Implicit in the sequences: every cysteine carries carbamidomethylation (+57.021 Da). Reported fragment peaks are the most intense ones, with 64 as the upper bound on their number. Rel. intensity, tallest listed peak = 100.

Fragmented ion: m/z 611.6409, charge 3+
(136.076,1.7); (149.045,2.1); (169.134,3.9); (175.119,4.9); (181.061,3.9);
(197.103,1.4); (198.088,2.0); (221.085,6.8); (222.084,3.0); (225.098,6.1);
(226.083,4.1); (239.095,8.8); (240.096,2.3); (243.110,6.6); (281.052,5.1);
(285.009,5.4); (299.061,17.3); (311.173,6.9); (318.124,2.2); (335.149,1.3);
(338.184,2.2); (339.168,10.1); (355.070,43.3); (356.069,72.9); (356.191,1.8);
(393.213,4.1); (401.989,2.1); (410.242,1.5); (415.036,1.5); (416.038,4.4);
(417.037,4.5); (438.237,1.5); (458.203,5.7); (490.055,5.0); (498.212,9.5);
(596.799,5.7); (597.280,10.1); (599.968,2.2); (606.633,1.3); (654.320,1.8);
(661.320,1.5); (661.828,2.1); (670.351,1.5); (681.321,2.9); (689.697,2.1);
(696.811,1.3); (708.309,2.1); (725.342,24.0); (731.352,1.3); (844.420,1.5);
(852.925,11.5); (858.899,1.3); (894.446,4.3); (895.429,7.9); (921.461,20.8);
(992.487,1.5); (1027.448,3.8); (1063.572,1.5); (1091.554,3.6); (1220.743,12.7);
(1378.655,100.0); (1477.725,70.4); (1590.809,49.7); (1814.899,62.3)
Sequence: QNLVGERDPVQVYCR
Confidence: 0.99
PTMs: only the fixed ones | Formula: C77H125N25O25S | Calculated mass: 1831.8999 Da | Precursor mass error: +0.5 ppm | Backbone bonds with an ion: 12 of 14 | Residues whose order the peaks leave open: R7-D8, P9-V10
Peak labels: y1 +R at 175.119, y2 +C at 335.149, y3 +Y at 498.212, y4 +V at 597.280, y5 +Q at 725.342, y7 +PV at 921.461, y9++ +RD at 596.799, y10++ +E at 661.320, y11 +G at 1378.655, y12 +V at 1477.725, y13 +L at 1590.809, y14++ +N at 852.925, b2 +QN at 243.110, b3 +L at 356.191, y2-NH3 at 318.124, y5-NH3 at 708.309, y11-NH3++ at 681.321, y14-NH3++ at 844.420, b2-H2O at 225.098, b2-NH3 at 226.083, b3-H2O at 338.184, b3-NH3 at 339.168, b4-NH3 at 438.237, b8-H2O at 894.446, b8-NH3 at 895.429, b9-NH3 at 992.487, b10-NH3 at 1091.554, GERD internal at 458.203, imm. Y at 136.076, y10++ M+1 at 661.828

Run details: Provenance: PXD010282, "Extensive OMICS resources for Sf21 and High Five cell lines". Organisms in this study: Spodoptera frugiperda and Trichoplusia ni. Conditions of this sample: strain: High Five; material: cells; extract: tryptic peptides, high pH reversed-phase prefractionated; method: MaxQuant Andromeda peak list, HCD FTMS. Protease for the digest: trypsin. The software merged each recognised isotope cluster into one peak at charge 1.